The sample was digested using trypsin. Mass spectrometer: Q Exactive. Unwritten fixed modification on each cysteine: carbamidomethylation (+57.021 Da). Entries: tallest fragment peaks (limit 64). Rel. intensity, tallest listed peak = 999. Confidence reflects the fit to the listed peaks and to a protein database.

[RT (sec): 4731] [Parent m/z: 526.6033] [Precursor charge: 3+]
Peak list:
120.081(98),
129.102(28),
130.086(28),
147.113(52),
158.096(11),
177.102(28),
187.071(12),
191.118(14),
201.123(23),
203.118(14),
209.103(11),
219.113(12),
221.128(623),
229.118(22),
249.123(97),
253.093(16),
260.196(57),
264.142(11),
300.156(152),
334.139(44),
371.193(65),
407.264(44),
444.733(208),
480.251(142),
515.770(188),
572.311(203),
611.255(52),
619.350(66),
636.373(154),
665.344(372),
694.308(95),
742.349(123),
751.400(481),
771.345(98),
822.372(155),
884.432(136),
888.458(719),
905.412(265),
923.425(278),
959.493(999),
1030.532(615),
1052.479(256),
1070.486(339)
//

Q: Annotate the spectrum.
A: y1 (147.113), y2 (260.196), y3 (407.264), y5 (636.373), y6 (751.400), y7 (888.458), y7(2+) (444.733), y8 (959.493), y8(2+) (480.251), y9 (1030.532), y9(2+) (515.770), y10(2+) (572.311), y12(2+) (665.344), b2 (249.123), b10 (1070.486), y1-H2O (129.102), y1-NH3 (130.086), y5-NH3 (619.350), b10-H2O (1052.479), a2 (221.128), internal AD (187.071), internal FA-CO (191.118), internal DL-CO (201.123), internal AH (209.103), internal FA (219.113), internal DL (229.118), internal HN(deam) (253.093), internal ADL (300.156), internal FAD (334.139), internal ADLA (371.193), immonium F (120.081)

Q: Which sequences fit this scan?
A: TFADLAAHN(deam)QTFLK
Certainty: 0.95

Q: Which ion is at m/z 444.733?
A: At m/z 444.733: y7(2+), corresponding to the last 7 residues (HNQTFLK), charge 2+.

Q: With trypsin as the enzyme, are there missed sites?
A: None present.